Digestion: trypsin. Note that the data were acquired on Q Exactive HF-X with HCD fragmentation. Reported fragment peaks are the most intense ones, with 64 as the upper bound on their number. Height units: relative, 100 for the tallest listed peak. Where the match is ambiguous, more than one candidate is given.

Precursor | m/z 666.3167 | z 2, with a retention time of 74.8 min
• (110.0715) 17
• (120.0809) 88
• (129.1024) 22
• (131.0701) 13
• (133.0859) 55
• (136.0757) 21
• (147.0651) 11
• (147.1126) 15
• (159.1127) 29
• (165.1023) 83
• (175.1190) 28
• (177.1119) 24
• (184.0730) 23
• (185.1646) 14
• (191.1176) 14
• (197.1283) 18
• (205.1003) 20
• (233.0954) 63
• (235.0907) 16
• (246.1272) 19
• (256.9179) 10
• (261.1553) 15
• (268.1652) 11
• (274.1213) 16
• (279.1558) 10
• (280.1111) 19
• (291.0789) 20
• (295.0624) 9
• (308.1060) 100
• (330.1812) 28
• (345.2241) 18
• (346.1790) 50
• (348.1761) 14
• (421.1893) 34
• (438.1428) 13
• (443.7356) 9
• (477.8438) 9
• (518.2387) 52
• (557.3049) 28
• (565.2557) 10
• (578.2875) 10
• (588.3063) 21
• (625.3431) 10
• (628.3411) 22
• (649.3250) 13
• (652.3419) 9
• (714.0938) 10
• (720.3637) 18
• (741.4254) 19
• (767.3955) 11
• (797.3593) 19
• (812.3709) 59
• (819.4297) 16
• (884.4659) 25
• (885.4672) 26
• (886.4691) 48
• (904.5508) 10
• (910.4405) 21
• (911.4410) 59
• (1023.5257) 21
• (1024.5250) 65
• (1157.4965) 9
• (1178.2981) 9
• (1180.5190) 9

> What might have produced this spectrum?
FC[Carbamidomethyl]LVC[Carbamidomethyl]NYVTR (secure, 99%)

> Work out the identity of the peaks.
120.0809,imm. F
136.0757,imm. Y
175.1190,y1
280.1111,a2
308.1060,b2
421.1893,b3
438.1428,C[Carbamidomethyl]NY internal
652.3419,y5
812.3709,y6
911.4410,y7
1024.5250,y8

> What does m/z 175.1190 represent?
m/z 175.1190 is labelled y1, which refers to the last residue (R), charge 1+.

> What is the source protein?
Replication factor C subunit 2 (A0A0F7SQV0), residues 178 to 187.

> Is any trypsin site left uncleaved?
Missed sites: 0.